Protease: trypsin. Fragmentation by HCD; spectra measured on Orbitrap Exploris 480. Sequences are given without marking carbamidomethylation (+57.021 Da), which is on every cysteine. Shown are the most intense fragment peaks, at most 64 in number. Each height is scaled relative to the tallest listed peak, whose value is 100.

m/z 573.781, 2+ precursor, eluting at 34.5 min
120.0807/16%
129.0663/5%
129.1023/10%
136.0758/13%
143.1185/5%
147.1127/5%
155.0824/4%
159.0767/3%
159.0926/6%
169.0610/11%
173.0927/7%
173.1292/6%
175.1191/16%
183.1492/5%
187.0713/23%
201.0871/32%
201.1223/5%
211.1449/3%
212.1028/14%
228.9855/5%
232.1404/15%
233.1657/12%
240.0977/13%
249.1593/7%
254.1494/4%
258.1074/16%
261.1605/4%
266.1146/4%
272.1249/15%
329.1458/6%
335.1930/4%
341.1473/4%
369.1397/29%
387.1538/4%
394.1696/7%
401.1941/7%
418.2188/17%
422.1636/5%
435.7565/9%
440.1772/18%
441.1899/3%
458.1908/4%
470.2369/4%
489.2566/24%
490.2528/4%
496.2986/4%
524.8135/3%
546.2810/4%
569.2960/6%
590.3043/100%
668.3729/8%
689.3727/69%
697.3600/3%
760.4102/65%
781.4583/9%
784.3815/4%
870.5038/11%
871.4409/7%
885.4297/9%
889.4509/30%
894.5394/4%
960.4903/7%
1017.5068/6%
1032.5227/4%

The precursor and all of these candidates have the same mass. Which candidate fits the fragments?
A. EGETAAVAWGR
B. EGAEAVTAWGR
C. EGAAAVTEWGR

The answer is B, EGAEAVTAWGR.

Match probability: 99%
Ions assigned:
590.3043 → y5
689.3727 → y6
760.4102 → y7
201.0871 → int(AE)
889.4509 → y8
369.1397 → b4-H2O
489.2566 → y4
187.0713 → b2
440.1772 → b5-H2O
418.2188 → y3
175.1191 → y1
258.1074 → b3
232.1404 → y2
272.1249 → int(AEA)
240.0977 → b3-H2O
169.0610 → b2-H2O
960.4903 → y9
401.1941 → y3-NH3
871.4409 → y8-H2O
173.0927 → int(TA)
1017.5068 → y10
173.1292 → int(VT-CO)
159.0926 → immonium W
329.1458 → int(GAEA)
129.0663 → int(GA)
201.1223 → int(VT)
155.0824 → int(TA-H2O)
458.1908 → b5
387.1538 → b4
159.0767 → a2
Likely co-fragmented peptide: IFTSGASFSTK (2+, m/z 573.29): y1 147.1127, b2 261.1605, y3 335.1930, y5 569.2960, y8 784.3815, y9 885.4297